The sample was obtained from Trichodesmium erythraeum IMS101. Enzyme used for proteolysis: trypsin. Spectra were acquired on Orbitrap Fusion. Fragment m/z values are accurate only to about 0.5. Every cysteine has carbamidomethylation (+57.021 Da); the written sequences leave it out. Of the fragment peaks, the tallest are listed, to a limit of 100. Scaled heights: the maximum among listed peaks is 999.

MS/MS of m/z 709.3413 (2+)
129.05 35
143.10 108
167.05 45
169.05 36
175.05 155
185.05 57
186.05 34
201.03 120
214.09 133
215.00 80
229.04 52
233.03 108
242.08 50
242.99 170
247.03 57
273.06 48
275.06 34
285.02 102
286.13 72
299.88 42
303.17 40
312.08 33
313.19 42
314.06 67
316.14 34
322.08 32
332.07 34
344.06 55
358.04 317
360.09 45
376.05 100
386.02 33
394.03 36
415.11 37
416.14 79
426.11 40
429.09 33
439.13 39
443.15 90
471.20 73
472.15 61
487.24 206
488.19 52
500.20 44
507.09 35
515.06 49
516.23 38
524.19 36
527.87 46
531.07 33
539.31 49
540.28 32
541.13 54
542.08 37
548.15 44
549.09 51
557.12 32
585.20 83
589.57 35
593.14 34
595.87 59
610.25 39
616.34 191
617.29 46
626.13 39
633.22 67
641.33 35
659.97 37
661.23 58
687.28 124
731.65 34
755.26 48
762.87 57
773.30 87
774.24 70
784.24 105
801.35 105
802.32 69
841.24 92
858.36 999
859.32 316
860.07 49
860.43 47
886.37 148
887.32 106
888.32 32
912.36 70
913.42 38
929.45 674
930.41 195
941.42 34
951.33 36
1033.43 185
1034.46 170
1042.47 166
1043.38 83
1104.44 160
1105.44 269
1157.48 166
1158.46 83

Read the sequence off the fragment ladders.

The precursor is at m/z 709.3413, its charge is 2+, and its neutral mass is 1416.668 Da.

The y ladder begins at 19.018 (water plus a proton) and is read from the C-terminus:
y1 175.05: +156.03 = R
y2 303.17: +128.12 = K/Q
y3 416.14: +112.97 = L/I
y4 487.24: +71.10 = A
y5 616.34: +129.10 = E
y6 687.28: +70.94 = A
y7 801.35: +114.07 = N
y8 858.36: +57.01 = G
y9 929.45: +71.09 = A
y10 1042.47: +113.02 = L/I
y11 1157.48: +115.01 = D
Final y -> MH+: 260.20 = perhaps E + M, or F + L/I, or L/I + M(+15.99), or P + Y (order unknown)

Beginning at a proton (1.007), read the b ions from the N-terminus:
b? 376.05: +375.04 = an unassigned stretch
b? 802.32: +426.27 = an unassigned stretch

These singly charged ions give only part of the sequence: <gap 260.20>DLAGNAEAL(K/Q)R. Leu and Ile weigh the same, so both are written L.

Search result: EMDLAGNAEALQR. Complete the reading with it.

260.20: EM, 260.083 by calculation
Whole peptide: calculated 1416.667 Da, measured 1416.668.

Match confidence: confident, 99%
Ions assigned: 175.05 [y1], 233.03 [a2], 242.99 [b2-H2O], 285.02 [y2-H2O], 303.17 [y2], 358.04 [b3-H2O], 376.05 [b3], 416.14 [y3], 471.20 [b4-H2O], 487.24 [y4], 488.19 [y4 isotope], 616.34 [y5], 687.28 [y6], 784.24 [b8-H2O], 801.35 [y7], 802.32 [b8], 858.36 [y8], 859.32 [y8 isotope], 912.36 [y9-NH3], 929.45 [y9], 930.41 [y9 isotope], 1042.47 [y10], 1043.38 [y10 isotope], 1157.48 [y11], 1158.46 [y11 isotope]